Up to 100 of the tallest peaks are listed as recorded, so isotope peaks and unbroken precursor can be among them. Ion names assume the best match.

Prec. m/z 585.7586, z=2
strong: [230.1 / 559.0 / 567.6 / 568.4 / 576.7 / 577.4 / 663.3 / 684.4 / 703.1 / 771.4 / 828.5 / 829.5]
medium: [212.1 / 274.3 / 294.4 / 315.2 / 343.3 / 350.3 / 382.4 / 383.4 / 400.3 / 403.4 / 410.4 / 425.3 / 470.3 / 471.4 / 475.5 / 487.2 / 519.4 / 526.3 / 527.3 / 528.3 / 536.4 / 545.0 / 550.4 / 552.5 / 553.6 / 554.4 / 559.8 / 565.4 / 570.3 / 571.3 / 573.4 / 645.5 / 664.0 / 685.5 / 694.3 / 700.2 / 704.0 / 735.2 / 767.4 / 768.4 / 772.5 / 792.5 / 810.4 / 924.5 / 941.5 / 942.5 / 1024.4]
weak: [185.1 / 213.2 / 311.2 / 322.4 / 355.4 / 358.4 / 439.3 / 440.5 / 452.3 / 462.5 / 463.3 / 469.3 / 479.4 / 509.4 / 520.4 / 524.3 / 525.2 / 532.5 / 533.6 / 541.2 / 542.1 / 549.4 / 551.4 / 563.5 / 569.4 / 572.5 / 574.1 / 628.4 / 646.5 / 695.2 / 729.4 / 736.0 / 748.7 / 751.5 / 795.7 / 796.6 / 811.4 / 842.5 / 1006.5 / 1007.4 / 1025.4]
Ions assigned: 425.3 [y3 +MM[Oxidation]K]; 526.3 [y4 +T]; 684.4 [y6 +TG]; 771.4 [y7 +S]; 828.5 [y8 +G]; 941.5 [y9 +L]; 471.4 [y9²⁺]; 230.1 [b2 +DN]; 343.3 [b3 +L]; 400.3 [b4 +G]; 487.2 [b5 +S]; 1024.4 [b10]; 565.4 [y5-H2O]; 810.4 [y8-H2O]; 519.4 [y10-H2O²⁺]; 212.1 [b2-H2O]; 469.3 [b5-H2O]; 470.3 [b5-NH3]; 570.3 [b6-H2O]; 571.3 [b6-NH3]; 628.4 [b7-NH3]; 729.4 [b8-NH3]; 1006.5 [b10-H2O]; 1007.4 [b10-NH3]; 315.2 [a3]; 576.7 [precursor-H2O²⁺]; 685.5 [y6 isotope]; 772.5 [y7 isotope]; 829.5 [y8 isotope]; 942.5 [y9 isotope]; 1025.4 [b10 isotope]
Suggested sequence: DNLGSTGTMM[Oxidation]K
ID confidence: likely
Runners-up: DNLGSTGTM[Oxidation]MK - unlikely
The doubt is over which residue is modified.
Neutral mass: 1169.503 Da

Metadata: The study covers Bathymodiolus thermophilus and Bathymodiolus azoricus. The sample: material: gill tissue. Proteolytic enzyme: trypsin. Fragment masses are of low resolution, good to about 0.5 m/z.